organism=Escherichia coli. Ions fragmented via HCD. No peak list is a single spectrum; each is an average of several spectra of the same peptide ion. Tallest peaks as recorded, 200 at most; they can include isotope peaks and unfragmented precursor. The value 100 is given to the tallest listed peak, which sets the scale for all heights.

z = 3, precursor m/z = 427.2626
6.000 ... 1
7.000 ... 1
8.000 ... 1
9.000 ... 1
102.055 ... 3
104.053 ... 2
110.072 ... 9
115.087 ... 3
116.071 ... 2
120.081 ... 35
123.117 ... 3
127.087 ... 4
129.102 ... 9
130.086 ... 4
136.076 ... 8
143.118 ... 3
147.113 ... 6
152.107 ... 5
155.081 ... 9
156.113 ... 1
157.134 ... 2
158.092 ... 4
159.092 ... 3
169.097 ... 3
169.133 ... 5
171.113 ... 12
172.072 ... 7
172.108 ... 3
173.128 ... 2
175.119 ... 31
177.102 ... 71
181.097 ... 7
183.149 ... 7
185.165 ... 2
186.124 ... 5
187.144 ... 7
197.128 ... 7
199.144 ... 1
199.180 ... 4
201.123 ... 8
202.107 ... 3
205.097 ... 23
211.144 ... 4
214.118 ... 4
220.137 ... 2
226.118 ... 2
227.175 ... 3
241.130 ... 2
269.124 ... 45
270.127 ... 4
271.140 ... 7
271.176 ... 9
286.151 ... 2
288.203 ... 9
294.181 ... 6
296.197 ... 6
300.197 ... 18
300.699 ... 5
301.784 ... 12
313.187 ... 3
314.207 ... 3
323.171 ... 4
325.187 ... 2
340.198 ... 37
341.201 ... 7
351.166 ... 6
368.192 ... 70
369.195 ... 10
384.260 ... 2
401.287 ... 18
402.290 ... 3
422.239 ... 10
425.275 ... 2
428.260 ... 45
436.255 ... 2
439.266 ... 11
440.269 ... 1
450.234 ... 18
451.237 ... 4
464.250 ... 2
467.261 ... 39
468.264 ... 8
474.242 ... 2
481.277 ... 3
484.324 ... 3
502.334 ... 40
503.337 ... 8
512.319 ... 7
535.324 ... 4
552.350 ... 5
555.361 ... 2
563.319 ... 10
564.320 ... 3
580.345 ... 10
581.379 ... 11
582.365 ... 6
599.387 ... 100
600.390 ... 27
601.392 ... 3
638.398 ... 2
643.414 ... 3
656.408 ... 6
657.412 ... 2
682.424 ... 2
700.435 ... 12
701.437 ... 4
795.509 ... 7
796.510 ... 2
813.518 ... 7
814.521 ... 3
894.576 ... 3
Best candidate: PGNVVLTPTILR - 0.99
Modifications: none; Matched intensity: 64%; Bonds covered: 10 of 11; Protein's organism: Escherichia coli
Interpreted peaks: 127.087 = a2, 155.081 = b2, 158.092 = y1-NH3, 172.072 = int(GN), 175.119 = y1, 186.124 = int(NV-CO), 199.144 = int(VV), 199.180 = int(IL-CO), 214.118 = int(NV), 227.175 = int(IL), 241.130 = a3, 269.124 = b3, 270.127 = b3 iso1, 271.140 = int(GNV), 271.176 = y2-NH3, 288.203 = y2, 296.197 = int(VLT-H2O), 300.197 = y5++, 300.699 = y5++ iso1, 313.187 = int(NVV), 314.207 = int(VLT), 340.198 = a4, 341.201 = a4 iso1, 351.166 = b4-NH3, 368.192 = b4, 369.195 = b4 iso1, 384.260 = y3-NH3, 401.287 = y3, 402.290 = y3 iso1, 425.275 = int(PTIL), 439.266 = a5, 440.269 = a5 iso1, 450.234 = b5-NH3, 451.237 = b5-NH3 iso1, 467.261 = b5, 468.264 = b5 iso1, 484.324 = y4-H2O, 502.334 = y4, 503.337 = y4 iso1, 552.350 = a6, 563.319 = b6-NH3, 564.320 = b6-NH3 iso1, 580.345 = b6, 581.379 = y5-H2O, 582.365 = y5-NH3, 599.387 = y5, 600.390 = y5 iso1, 601.392 = y5 iso2, 682.424 = y6-H2O, 700.435 = y6, 701.437 = y6 iso1, 795.509 = y7-H2O, 796.510 = y7-H2O iso1, 813.518 = y7, 814.521 = y7 iso1, 894.576 = y8-H2O